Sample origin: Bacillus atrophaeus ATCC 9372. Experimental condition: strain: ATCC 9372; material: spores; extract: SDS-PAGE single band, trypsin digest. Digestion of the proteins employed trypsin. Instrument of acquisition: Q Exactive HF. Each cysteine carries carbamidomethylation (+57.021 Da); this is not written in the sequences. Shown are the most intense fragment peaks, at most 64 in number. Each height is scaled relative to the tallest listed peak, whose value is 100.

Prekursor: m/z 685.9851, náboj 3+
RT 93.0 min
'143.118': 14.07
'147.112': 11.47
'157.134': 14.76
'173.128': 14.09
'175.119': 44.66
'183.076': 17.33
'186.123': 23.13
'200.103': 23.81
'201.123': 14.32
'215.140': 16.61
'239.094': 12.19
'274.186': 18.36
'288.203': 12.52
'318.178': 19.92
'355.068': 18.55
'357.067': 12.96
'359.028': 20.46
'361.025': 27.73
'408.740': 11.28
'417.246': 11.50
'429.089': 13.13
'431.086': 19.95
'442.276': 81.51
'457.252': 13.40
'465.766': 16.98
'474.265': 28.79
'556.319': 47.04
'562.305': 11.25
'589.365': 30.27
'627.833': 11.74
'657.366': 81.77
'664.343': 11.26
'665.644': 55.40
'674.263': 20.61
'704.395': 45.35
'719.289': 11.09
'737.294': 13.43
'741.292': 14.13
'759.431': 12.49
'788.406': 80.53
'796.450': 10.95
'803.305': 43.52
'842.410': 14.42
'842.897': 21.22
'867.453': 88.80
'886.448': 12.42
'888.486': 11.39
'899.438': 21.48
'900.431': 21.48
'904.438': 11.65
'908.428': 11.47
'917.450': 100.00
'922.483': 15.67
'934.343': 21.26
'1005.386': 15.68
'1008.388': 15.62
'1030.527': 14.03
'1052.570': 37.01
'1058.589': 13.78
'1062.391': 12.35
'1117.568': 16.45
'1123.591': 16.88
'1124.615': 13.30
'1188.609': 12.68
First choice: AQASM(ox)MTMASLEMTNPAVR
Probability correct: 0.50
Not ruled out: AQASMM(ox)TMASLEMTNPAVR (0.45)
The site of the modification is ambiguous.
Organism: Bacillus atrophaeus | Precursor neutral mass: 2054.933 Da
Fragment ions (best match): 175.119: y1+, 183.076: b2-NH3+, 200.103: b2+, 274.186: y2+, 442.276: y4+, 556.319: y5+, 657.366: y6+, 719.289: b7-H2O+, 737.294: b7+, 788.406: y7+, 899.438: y8-H2O+, 900.431: y8-NH3+, 917.450: y8+, 1008.388: b10-H2O+, 1030.527: y9+, 1117.568: y10+, 1188.609: y11+